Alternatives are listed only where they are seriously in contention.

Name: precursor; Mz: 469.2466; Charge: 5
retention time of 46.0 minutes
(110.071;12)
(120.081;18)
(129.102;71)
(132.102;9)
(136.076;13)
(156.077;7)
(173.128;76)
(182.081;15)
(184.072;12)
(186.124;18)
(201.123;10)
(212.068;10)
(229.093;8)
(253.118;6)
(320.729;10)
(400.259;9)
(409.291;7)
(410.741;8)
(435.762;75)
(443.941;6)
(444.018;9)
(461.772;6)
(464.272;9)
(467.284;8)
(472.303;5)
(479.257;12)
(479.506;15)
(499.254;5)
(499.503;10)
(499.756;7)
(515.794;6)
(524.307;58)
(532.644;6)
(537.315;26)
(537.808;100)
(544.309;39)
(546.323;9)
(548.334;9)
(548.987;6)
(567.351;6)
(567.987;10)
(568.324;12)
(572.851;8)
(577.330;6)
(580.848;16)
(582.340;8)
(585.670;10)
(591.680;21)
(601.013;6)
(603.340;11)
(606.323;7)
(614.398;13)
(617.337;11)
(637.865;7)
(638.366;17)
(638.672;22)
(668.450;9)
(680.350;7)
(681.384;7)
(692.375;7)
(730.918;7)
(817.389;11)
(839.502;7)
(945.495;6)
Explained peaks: 156.077 = y1 +H | 817.389 = y6 | 945.495 = y7 +K | 567.987 = y13^3 | 606.323 = y14^3 +D | 638.672 = y15^3 +P | 201.123 = b2 +SI | 577.330 = y9-H2O^2 | 173.128 = a2 | 110.071 = imm. H | 136.076 = imm. Y | 568.324 = y13^3 iso1
Match: SINNPDM(ox)RVQILKDYVRQH
Estimated confidence: 0.90
Monoisotopic mass: 2341.1961 Da
Mass error: +0.2 ppm
Cleavages seen: 7 of 18
Organism: Homo sapiens
Residues whose order the peaks leave open: S1-I2, M7-L12, D14-Q18

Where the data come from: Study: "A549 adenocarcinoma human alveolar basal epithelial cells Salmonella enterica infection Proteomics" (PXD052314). Species in the dataset: Escherichia coli and Homo sapiens. Sample conditions: strain: A549; material: cells. Enzyme: none (no digestion step). Instrument: Orbitrap Exploris 480 (fragmentation by HCD).